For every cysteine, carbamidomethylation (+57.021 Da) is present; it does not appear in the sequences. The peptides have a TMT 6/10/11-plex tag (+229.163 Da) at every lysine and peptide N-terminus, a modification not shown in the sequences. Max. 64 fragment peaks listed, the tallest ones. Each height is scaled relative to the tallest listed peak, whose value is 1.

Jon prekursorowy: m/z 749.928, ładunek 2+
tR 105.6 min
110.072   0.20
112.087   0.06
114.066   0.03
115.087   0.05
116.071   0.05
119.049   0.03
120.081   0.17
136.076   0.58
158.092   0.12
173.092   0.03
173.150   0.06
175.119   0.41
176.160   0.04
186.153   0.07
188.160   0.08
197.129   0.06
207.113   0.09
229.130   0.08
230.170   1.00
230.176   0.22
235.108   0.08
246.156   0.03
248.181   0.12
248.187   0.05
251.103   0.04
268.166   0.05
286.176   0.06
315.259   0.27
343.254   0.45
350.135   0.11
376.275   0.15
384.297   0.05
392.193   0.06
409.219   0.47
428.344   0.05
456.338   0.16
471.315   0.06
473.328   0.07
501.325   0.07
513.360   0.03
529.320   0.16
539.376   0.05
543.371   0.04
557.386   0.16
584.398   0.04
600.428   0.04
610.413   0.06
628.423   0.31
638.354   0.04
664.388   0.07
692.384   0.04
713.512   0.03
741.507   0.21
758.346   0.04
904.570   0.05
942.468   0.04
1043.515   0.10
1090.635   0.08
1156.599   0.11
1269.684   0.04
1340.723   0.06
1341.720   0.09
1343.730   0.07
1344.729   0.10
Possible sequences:
- LITAIYADYAR | very high, 99%
PTMs: only the fixed ones
Formula: C67[13C]4H112N15[15N]O19
Monoisotopic mass: 1497.8394 Da
Intensity explained: 69%
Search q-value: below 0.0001
Protein: WD repeat-containing protein 11 (WDR11, Q9BZH6)
Precursor neutral mass: 1497.841 Da
Peak identities:
  112.087 immonium R-NH3
  136.076 immonium Y
  158.092 y1-NH3
  173.092 internal TA
  175.119 y1
  207.113 internal YA-CO
  229.130 y2-NH3
  230.170 cleaved tag
  235.108 internal YA
  246.156 y2
  268.166 internal ITA-H2O
  286.176 internal ITA
  315.259 a1
  343.254 b1
  350.135 internal YAD
  392.193 y3-NH3
  409.219 y3
  428.344 a2
  456.338 b2
  539.376 b3-H2O
  557.386 b3
  600.428 a4
  610.413 b4-H2O
  628.423 b4
  713.512 a5
  741.507 b5
  758.346 y6
  904.570 b6
  942.468 y8
  1043.515 y9
  1090.635 b8
  1156.599 y10

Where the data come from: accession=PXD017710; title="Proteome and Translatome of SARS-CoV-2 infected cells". The sample under study is from Homo sapiens. Sample conditions: run type: fraction series; material: cells; fraction: 6. Proteolysis was carried out with trypsin. Acquisition: HCD on Q Exactive HF.